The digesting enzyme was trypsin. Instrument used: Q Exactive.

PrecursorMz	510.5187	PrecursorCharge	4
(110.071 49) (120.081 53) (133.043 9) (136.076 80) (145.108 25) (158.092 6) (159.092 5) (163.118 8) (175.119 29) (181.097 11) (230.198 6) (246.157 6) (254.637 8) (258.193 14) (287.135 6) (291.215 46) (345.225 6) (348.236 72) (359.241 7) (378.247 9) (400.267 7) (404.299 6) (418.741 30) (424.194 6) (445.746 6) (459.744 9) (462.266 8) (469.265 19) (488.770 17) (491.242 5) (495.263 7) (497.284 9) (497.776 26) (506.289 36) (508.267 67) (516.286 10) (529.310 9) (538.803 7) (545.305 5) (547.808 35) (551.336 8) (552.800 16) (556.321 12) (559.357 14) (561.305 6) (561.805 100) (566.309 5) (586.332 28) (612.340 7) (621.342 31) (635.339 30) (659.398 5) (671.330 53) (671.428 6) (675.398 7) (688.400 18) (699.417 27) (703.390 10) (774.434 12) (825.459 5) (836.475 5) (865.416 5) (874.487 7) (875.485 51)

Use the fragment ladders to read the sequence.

Given a precursor m/z of 510.5187 and a charge of 4+, the neutral mass equals 2038.046 Da.

y-ion ladder, read starting at the C-terminus, from H2O plus a proton (19.018):
y1 291.215: +272.197 = K(+144.10)
y2 348.236: +57.021 = G
y3 508.267: +160.031 = C(+57.02)
y4 671.330: +163.063 = Y
Last y ion to MH+: 1367.72 = an unassigned stretch

From a start of one proton (1.007), the b ions read from the N-terminal end:
b1 258.193: +257.186 = L/I with the terminal +144.10
b3 400.267: +142.074 = possibly A + A
b4 529.310: +129.043 = E
b5 586.332: +57.022 = G
b6 699.417: +113.085 = L/I
b7 836.475: +137.058 = H

Given the precursor mass, the b ion at 836.475 and the y ion at 671.330 break bonds that are 532.26 apart: an unassigned stretch

Sequence with mass gaps: (itraq4)-L(142.074 Da)EGLH(532.26 Da)YC(cam)GK(itraq4). Each L may be isoleucine.

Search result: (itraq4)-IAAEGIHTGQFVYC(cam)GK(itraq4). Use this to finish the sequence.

142.074: AA, 142.074 by calculation
532.26: TGQFV, 532.265 by calculation
Whole peptide: calculated 2038.055 Da, measured 2038.046.

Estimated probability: 99%
Fragment annotation:
110.071	Imm-H
120.081	Imm-F
133.043	Imm-C(cam)
136.076	Imm-Y
145.108	cleaved tag
230.198	a1
254.637	y3++
258.193	b1
287.135	int TGQ
291.215	y1
348.236	y2
400.267	b3
418.741	b7++
424.194	int HTGQ
469.265	b8++
488.770	b9-H2O++
491.242	y3-NH3
497.776	b9++
508.267	y3
529.310	b4
552.800	b10-H2O++
561.805	b10++
586.332	b5
635.339	b11++
671.330	y4
699.417	b6
836.475	b7